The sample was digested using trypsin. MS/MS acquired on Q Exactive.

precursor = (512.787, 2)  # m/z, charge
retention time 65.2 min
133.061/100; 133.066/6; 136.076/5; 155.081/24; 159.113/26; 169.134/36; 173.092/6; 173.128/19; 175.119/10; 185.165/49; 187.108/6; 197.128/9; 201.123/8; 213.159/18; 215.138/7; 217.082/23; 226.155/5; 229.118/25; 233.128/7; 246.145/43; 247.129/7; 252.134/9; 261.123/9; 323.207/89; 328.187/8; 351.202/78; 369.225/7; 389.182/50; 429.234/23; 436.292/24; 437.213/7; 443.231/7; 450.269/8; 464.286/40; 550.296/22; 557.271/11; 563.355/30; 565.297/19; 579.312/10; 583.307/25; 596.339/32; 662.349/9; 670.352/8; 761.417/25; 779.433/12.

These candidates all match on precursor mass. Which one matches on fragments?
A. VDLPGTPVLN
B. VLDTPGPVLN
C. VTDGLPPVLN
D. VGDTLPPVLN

Answer: B (VLDTPGPVLN).

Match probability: 0.99
Labelled peaks: y1 = 133.061, internal-PGPV = 351.202, a2 = 185.165, y2 = 246.145, internal-PGPVL = 464.286, y6 = 596.339, y2-NH3 = 229.118, b6 = 583.307, b8-H2O = 761.417, b4 = 429.234, b6-H2O = 565.297, b2 = 213.159, b8 = 779.433, y6-NH3 = 579.312, internal-PGP = 252.134, b7-H2O = 662.349, b3 = 328.187